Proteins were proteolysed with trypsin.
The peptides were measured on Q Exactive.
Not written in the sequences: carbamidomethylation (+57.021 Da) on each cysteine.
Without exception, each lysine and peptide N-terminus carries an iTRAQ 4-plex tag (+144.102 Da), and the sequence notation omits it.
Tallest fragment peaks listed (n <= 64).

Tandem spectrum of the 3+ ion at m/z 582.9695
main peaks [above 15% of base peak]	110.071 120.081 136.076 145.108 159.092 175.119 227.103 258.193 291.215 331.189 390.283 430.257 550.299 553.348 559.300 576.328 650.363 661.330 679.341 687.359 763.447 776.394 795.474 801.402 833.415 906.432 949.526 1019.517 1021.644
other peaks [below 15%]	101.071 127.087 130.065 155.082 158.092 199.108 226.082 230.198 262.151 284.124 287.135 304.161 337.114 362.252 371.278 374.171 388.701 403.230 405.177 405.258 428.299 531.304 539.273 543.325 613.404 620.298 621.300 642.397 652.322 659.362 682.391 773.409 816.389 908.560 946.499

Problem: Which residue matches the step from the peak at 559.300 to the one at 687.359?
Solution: The difference is 128.059, which corresponds to glutamine (Q), residue mass 128.059.

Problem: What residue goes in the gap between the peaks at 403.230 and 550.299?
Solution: Subtraction gives 147.069, which matches the residue mass of phenylalanine (F) (147.068).

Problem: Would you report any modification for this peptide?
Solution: No modifications to list.

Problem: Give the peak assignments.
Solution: y7 833.415, y6 776.394, y1 175.119, b5 801.402, immonium W 159.092, b4 687.359, y4 550.299, b3 559.300, tag ion 145.108, b2 430.257, y5 679.341, b1 331.189, immonium F 120.081, int PE 227.103, y5-H2O 661.330, int PE-CO 199.108, y6++ 388.701, y3 403.230, int GPE 284.124, int PEF 374.171, a5 773.409, int GP 155.082, y1-NH3 158.092, int GP-CO 127.087, a4 659.362, a3 531.304, y2-NH3 287.135, y2 304.161, y8 946.499, y7-NH3 816.389, immonium Q 101.071

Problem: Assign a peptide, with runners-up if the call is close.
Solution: WVEQNLGPEFVER
Reliability: 0.99

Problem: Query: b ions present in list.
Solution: b1, b2, b3, b4 and b5.

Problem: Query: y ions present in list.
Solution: y1, y2, y3, y4, y5, y6, y7 and y8.

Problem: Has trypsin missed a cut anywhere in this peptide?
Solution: Missed sites: 0.

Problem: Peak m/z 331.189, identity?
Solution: At m/z 331.189 the ion is b1, which denotes the first residue (W), charge 1+.